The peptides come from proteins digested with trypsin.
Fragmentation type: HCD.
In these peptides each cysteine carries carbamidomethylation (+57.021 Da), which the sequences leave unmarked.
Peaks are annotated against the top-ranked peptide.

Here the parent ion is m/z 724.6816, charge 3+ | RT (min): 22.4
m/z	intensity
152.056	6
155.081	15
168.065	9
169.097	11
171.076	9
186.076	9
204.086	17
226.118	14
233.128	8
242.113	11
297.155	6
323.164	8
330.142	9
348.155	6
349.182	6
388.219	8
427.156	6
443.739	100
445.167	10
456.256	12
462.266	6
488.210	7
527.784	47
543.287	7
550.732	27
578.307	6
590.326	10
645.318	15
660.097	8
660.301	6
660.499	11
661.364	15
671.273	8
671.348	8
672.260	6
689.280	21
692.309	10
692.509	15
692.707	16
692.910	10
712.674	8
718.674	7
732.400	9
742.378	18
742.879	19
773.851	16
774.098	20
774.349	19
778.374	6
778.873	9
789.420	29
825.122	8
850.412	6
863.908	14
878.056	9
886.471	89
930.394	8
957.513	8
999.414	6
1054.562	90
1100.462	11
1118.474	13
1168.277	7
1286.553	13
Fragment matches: 443.739 [y9^2+], 1054.562 [y11], 886.471 [y9], 527.784 [y11^2+], 789.420 [y8], 689.280 [b8], 742.879 [y16^2+ isotope], 742.378 [y16^2+], 661.364 [y6], 155.081 [int PG], 226.118 [int APG], 1118.474 [b13], 1286.553 [b15], 169.097 [int PA], 242.113 [int PGS], 1100.462 [b13-18], 590.326 [y5], 330.142 [int QSN], 732.400 [y7], 671.273 [b8-18], 957.513 [y10], 930.394 [b11], 718.674 [p-18^3+], 488.210 [b6], 999.414 [b12-18], 297.155 [int APGA], 578.307 [y12^2+], 462.266 [y4], 349.182 [y3], 672.260 [b8-17]
Peptide candidates:
#1 ASSGGQSNPGSSTPAPGAAQLSSR | 0.99
Chemical formula: C86H142N30O36
Calculated mass: 2171.0203 Da
Precursor error: +1.2 ppm
Cleavages seen: 13 of 23